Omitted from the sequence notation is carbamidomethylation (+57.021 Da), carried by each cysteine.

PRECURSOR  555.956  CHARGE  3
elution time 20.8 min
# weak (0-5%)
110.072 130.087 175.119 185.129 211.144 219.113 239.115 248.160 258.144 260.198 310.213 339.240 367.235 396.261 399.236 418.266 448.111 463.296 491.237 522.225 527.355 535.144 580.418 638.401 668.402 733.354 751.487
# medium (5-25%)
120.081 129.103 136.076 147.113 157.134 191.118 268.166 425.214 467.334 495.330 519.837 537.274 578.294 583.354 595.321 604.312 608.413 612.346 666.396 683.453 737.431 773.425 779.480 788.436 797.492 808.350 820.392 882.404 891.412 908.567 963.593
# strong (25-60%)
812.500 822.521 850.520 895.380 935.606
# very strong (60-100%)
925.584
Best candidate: KGPLVIYSDDCGITK
Reliability: high, 99%
Mods: only the fixed ones
Monoisotopic mass: 1664.8444 Da
Explained intensity: 22%
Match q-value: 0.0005
Precursor neutral mass: 1664.846 Da
Order not shown by the fragments: K1-L4, G12-I13
Explained peaks: 147.113 (y1), 248.160 (y2), 418.266 (y4), 578.294 (y5), 808.350 (y7), 895.380 (y8), 396.261 (b4), 495.330 (b5), 608.413 (b6), 129.103 (y1-18), 130.087 (y1-17), 467.334 (a5), 580.418 (a6), 136.076 (immonium Y)
Likely interfering peptide: ALLERPGLLK (2+, m/z 555.36): 185.129 (b2), 260.198 (y2), 527.355 (y5), 583.354 (b5), 683.453 (y6), 737.431 (b7), 812.500 (y7), 850.520 (b8), 925.584 (y8), 963.593 (b9)

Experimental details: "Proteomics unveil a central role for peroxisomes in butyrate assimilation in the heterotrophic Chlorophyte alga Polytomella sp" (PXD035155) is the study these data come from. The material is from Polytomella sp. SAG 198.80. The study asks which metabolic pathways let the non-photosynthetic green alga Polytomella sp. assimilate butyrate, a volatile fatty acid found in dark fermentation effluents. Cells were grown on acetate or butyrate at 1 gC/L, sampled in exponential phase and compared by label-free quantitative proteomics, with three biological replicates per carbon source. The sample: strain: SAG 198.80; material: cells; medium: HAP medium with acetate (1 gC/L); time: exponential growth phase. Protein cleavage by trypsin. Measured on Q Exactive HF.